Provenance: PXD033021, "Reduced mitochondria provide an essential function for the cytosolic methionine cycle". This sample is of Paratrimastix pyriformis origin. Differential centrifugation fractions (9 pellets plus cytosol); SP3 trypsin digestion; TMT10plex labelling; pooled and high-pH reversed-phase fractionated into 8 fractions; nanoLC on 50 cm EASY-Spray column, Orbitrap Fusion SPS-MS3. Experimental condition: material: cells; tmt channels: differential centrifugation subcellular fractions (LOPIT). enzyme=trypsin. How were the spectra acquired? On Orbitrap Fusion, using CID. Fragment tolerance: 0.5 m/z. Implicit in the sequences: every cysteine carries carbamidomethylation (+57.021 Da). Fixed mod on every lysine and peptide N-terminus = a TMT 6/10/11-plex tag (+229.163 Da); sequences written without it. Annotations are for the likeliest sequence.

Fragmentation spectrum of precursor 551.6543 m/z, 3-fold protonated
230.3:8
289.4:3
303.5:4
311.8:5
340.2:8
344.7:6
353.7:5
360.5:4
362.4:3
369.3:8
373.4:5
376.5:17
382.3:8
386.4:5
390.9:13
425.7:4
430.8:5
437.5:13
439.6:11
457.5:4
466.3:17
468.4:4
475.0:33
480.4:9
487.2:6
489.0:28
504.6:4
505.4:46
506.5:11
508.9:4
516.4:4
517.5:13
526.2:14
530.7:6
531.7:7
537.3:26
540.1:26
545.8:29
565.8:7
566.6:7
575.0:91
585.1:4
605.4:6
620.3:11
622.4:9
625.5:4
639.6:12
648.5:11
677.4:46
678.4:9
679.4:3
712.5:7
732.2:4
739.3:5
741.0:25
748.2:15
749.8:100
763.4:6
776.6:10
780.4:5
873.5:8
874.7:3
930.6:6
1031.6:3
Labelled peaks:
m/z 376.5: y1 +K
m/z 505.4: y2 +E
m/z 620.3: y3 +D
m/z 677.4: y4 +G
m/z 776.6: y5 +V
m/z 873.5: y6 +P
m/z 437.5: y6^2
m/z 930.6: y7 +G
m/z 1031.6: y8 +T
m/z 516.4: y8^2
m/z 585.1: y9^2 +H
m/z 386.4: b1 +R
m/z 622.4: b3 +VH
m/z 780.4: b5 +TG
m/z 390.9: b5^2
m/z 439.6: b6^2 +P
m/z 489.0: b7^2 +V
m/z 517.5: b8^2 +G
m/z 575.0: b9^2 +D
m/z 639.6: b10^2 +E
m/z 468.4: b2-NH3
m/z 605.4: b3-NH3
m/z 545.8: p-H2O^3
m/z 506.5: y2 iso1
m/z 678.4: y4 iso1
Hits:
1. RVHTGPVGDEK	secure, 99%
Elemental formula: C66[13C]8H123N19[15N]2O21
Calculated mass: 1651.9411 Da
Precursor mass error: -0.0 ppm
Protein: Nascent polypeptide-associated complex subunit beta (PAPYR_10044, A0ABQ8U6W8)
Position in protein: 33-43
Organism: Paratrimastix pyriformis
Neutral mass: 1651.941 Da